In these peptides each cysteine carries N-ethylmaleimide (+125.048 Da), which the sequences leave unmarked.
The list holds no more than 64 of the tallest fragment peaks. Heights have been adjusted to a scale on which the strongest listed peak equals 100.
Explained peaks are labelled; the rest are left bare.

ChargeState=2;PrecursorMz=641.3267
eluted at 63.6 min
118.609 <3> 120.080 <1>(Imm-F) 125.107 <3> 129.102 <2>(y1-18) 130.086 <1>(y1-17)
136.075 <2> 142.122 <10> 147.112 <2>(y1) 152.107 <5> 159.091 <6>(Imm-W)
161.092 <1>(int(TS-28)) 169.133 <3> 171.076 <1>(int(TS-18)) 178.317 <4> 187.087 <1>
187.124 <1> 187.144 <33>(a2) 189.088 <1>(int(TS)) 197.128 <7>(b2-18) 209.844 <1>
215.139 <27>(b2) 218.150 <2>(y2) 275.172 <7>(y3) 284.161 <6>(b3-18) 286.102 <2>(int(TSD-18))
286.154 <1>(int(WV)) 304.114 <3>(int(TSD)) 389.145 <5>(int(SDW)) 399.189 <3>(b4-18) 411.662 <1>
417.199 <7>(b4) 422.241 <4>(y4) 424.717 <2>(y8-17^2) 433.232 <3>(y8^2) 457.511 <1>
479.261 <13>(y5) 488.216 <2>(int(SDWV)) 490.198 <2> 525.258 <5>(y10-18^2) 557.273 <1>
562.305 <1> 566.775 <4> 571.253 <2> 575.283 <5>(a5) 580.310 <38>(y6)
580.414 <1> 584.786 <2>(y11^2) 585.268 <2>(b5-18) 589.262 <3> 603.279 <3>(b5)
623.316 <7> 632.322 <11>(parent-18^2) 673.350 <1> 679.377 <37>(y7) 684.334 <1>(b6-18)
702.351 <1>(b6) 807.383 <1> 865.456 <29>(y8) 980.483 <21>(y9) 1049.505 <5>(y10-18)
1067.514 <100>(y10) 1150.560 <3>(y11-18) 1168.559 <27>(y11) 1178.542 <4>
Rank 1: LTSDWVTGFGAK 99%
Modifications: none
Theoretical neutral mass: 1280.6401 Da
Bonds covered: 11 of 11
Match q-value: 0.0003
Order taken from the database: none

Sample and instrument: The study covers Yarrowia lipolytica and Rhodotorula toruloides. Conditions of this sample: strain: IFO0880; material: cells; method: label-free data-dependent acquisition, Orbitrap Fusion Lumos. Digestion: trypsin. Ion dissociation was performed by HCD.